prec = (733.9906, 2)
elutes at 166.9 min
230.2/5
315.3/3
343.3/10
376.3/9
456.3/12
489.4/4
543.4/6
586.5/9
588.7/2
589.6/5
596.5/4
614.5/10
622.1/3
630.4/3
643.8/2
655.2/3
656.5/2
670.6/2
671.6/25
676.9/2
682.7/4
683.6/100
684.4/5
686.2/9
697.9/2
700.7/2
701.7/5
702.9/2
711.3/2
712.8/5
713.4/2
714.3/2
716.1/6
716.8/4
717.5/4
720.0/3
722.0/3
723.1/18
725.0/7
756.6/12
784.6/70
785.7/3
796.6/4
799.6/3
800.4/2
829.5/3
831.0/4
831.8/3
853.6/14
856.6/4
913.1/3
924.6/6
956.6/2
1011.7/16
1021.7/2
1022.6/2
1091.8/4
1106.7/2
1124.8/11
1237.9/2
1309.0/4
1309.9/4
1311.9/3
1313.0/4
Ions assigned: 376.3 y1+ +K[TMT6plex], 489.4 y2+ +L, 586.5 y3+ +P, 683.6 y4+ +P, 796.6 y5+ +L, 853.6 y6+ +G, 1011.7 y8+ +SA, 1124.8 y9+ +I, 343.3 b1+ +[TMT6plex]-L, 456.3 b2+ +I, 543.4 b3+ +S, 614.5 b4+ +A, 671.6 b5+ +G, 784.6 b6+ +L, 1091.8 b9+ +PPL, 596.5 b4-H2O+, 315.3 a1+, 756.6 a6+, 725.0 precursor-H2O++, 684.4 y4+ isotope, 785.7 b6+ isotope
Putative peptide: [TMT6plex]-LISAGLPPLK[TMT6plex]
Assignment confidence: high
Chemical formula: C64[13C]8H125N13[15N]2O16
Intensity explained: 68%
Bond coverage: 9 of 9
Protein: ATP-dependent RNA helicase DHX15 (DHX15, O43143)
Residues: 69-78
Peptide ends: one end was not made by the enzyme

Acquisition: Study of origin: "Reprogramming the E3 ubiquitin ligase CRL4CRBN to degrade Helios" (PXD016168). The sample analysed here came from Homo sapiens. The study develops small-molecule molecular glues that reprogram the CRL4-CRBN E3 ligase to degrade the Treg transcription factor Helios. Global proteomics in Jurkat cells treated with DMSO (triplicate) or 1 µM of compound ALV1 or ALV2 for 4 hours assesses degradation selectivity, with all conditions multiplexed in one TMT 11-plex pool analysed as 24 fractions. Enzyme: trypsin. Acquisition details: instrument Orbitrap Fusion Lumos, fragmentation CID. Fragments were measured at unit resolution, so match them within 0.5 m/z.